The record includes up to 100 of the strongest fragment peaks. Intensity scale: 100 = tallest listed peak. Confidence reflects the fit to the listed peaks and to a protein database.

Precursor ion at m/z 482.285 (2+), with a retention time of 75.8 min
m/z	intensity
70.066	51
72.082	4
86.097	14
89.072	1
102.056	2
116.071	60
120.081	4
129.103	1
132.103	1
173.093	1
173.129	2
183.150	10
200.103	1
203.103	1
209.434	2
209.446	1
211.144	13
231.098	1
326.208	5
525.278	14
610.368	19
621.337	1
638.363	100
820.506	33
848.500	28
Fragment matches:
- y_1 +P, 116.071
- y_3 +PL, 326.208
- b_5, 525.278
- b_6 +I, 638.363
- b_8 +PL, 848.500
- y_2-H2O, 211.144
- b_6-NH3, 621.337
- a_6, 610.368
- a_8, 820.506
- Imm-P, 70.066
- Imm-L/I, 86.097
Top candidate: KPQNGIPLP (prob. 95%)
Modified residues: none; Chemical formula: C44H74N12O12; Calculated mass: 962.5549 Da; Intensity explained: 91%; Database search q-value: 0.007; Protein: SH3 domain-binding glutamic acid-rich protein (SH3BGR, P55822); Taxon: Homo sapiens; Observed mass: 962.555 Da; Residues whose order the peaks leave open: K1-G5, P7-L8

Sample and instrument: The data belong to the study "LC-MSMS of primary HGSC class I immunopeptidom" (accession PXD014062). Sampled organism(s): Homo sapiens. Experimental condition: material: ovarian tumor tissue; clinical group: high-grade serous ovarian carcinoma; extract: MHC class I immunoprecipitated peptides (W6/32). These peptides were analyzed without prior protease digestion. The experiment used Q Exactive HF as its mass spectrometer.